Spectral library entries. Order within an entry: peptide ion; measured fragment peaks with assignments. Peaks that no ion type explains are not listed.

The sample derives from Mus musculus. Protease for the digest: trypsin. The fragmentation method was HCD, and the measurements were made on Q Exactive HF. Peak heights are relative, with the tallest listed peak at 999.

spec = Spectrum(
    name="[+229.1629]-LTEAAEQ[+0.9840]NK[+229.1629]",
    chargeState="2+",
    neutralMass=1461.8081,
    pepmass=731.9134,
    productMz=[230.170, 315.259, 343.253, 376.275, 444.301, 490.318, 545.348, 555.334, 573.344, 616.387, 619.361, 644.381, 715.419, 748.404, 816.466, 819.441, 844.460, 890.477, 973.503, 1120.567],
    I=[999, 134, 191, 144, 93, 98, 63, 16, 170, 36, 85, 138, 125, 59, 18, 55, 116, 47, 37, 60],
    ann=["intact tag", "a1", "b1", "y1", "b2", "y2", "a3", "b3-18", "b3", "a4", "y3", "b4", "b5", "y4", "a6", "y5", "b6", "y6", "b7", "y8"]
)
Probability correct: 99%